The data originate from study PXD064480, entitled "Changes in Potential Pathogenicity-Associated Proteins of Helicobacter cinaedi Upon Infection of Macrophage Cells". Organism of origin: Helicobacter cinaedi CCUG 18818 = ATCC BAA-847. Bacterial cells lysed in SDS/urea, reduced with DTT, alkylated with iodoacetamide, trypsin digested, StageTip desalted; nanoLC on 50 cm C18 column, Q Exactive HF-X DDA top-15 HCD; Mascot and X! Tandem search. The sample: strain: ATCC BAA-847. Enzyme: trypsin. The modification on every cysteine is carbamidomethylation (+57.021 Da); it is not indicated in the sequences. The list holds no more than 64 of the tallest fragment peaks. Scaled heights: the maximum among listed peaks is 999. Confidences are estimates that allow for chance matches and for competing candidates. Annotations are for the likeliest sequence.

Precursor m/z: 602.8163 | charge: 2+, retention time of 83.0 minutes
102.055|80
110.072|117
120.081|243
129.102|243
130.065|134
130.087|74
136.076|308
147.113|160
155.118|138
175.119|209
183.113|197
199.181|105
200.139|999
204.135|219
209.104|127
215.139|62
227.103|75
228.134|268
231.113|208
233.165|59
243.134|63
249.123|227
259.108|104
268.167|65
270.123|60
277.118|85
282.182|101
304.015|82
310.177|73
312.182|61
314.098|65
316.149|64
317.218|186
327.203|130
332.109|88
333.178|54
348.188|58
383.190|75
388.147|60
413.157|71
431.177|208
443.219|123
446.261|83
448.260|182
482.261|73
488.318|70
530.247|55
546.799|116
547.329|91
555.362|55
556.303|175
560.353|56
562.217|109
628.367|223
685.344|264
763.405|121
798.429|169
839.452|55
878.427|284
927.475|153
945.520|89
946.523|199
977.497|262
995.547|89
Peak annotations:
| m/z | ion |
|---|---|
| 102.055 | E immonium |
| 129.102 | y1-H2O |
| 130.087 | y1-NH3 |
| 147.113 | y1 |
| 200.139 | a2 |
| 204.135 | y2 |
| 228.134 | b2 |
| 310.177 | b3-NH3 |
| 314.098 | int DSE-H2O |
| 316.149 | int SEV |
| 317.218 | y3 |
| 327.203 | b3 |
| 332.109 | int DSE |
| 431.177 | int VDSE |
| 448.260 | y4 |
| 547.329 | y5 |
| 763.405 | y7 |
| 878.427 | y8 |
| 977.497 | y9 |
Interpretation: NLVDSEVMLGK (0.99)
Elemental formula: C51H89N13O18S
Matched intensity: 42%
Cleavages seen: 8 of 10
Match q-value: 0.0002
Source protein: Ribosomal protein uS12 methylthiotransferase RimO (rimO, A0AAI8QH70)
Order taken from the database: N1-L2, S5-E6